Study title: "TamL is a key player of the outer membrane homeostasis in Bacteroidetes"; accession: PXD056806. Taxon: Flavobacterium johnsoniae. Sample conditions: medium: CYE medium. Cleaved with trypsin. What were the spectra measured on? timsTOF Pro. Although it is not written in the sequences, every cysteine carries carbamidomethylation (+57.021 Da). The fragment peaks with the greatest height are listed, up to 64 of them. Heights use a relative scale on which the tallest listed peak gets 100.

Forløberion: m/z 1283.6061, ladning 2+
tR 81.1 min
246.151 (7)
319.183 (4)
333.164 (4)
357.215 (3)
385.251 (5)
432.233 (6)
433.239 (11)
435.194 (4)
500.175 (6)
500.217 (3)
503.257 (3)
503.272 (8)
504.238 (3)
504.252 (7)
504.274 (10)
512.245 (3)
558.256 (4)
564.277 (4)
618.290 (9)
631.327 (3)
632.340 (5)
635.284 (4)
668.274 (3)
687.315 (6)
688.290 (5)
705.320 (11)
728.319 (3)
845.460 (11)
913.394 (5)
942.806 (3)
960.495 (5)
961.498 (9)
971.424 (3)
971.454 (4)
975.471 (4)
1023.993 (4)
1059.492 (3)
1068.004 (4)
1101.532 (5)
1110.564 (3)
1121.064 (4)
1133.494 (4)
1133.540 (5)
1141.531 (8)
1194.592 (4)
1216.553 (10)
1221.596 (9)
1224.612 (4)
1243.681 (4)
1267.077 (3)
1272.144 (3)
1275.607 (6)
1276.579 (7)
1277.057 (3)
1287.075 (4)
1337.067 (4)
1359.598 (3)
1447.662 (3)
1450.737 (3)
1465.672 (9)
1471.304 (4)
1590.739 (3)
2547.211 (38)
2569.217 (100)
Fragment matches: 432.23 is y3, 503.27 is y4, 504.25 is b5, 512.25 is int(PWID), 618.29 is b6, 631.33 is y5, 687.32 is b7-H2O, 688.29 is b7-NH3, 705.32 is b7, 845.46 is y7, 960.50 is y8, 971.42 is b9-NH3, 1101.53 is b10, 1216.55 is b11, 1221.60 is y10, 1447.66 is y12-H2O, 1465.67 is y12
Proposed peptides:
1. DGIFANSPWIDENFN(deam)TIQAWAR | 0.95
PTMs: deamidation on N15 | Formula: C117H164N30O36 | Monoisotopic mass: 2565.1925 Da | Precursor mass error: +2.0 ppm | Intensity explained: 25%